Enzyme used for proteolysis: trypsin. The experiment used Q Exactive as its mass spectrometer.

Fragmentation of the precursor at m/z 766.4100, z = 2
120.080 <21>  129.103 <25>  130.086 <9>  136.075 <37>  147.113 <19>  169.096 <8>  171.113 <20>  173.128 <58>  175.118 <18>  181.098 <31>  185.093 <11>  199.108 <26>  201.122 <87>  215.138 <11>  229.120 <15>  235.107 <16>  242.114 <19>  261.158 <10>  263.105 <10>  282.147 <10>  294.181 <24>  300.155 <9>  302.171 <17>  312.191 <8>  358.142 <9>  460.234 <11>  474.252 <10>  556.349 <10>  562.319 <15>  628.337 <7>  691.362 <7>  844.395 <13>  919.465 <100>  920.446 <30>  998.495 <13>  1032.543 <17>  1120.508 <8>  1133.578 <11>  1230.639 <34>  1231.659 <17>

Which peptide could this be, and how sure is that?
SLTPTLPMESTLNK
P(correct): 90%
Next best: none in contention

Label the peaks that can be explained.
129.103 y(1)-H2O | 130.086 y(1)-NH3 | 147.113 y(1) | 171.113 internal TP-CO | 173.128 a(2) | 181.098 internal TP-H2O | 199.108 internal TP | 201.122 b(2) | 215.138 internal LT | 261.158 y(2) | 282.147 internal TPT-H2O | 294.181 internal LTP-H2O | 300.155 internal TPT | 302.171 b(3) | 312.191 internal LTP | 358.142 internal PME | 460.234 y(8)++ | 562.319 y(5) | 691.362 y(6) | 919.465 y(8) | 1032.543 y(9) | 1133.578 y(10) | 1230.639 y(11)

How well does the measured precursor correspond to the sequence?
The deviation from the calculated m/z of 766.4054 is +5.9 ppm.

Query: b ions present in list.
b2 and b3.